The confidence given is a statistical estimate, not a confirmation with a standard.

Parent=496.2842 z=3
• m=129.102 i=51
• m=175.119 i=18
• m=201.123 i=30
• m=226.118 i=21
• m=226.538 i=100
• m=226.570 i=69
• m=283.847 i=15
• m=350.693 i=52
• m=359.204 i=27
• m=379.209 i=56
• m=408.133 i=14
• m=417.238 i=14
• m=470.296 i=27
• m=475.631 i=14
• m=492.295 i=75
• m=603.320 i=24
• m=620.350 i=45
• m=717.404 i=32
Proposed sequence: DIKIVSNPQLGFR
Probability correct: 0.99
PTMs: none
Molecular formula: C67H111N19O19
Theoretical neutral mass: 1485.8304 Da
Precursor error: +0.3 ppm
Backbone bonds with an ion: 6 of 12
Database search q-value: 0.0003
Protein: ABC-type dipeptide transport system, periplasmic component (Ferpe_1462, H9UDD8)
Position in protein: 310-322
Taxon: Fervidobacterium pennivorans
Precursor neutral mass: 1485.831 Da
Residues the ladder does not order: D1-I4, V5-N7, G11-F12
Peak identities:
- y_4, 492.295
- y_3, 379.209
- y_6-NH3^2, 350.693
- y_5, 620.350
- y_6, 717.404
- a_2, 201.123
- b_4, 470.296
- y_6^2, 359.204
- y_5-NH3, 603.320
- internal-PQ, 226.118
- y_1, 175.119

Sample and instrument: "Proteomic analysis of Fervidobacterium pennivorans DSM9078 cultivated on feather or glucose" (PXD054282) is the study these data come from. Species: Fervidobacterium pennivorans DSM 9078. Experimental condition: strain: DSM 9078; genome: CP003260. The proteins were cleaved with trypsin. The measurements were made on Orbitrap Exploris 480.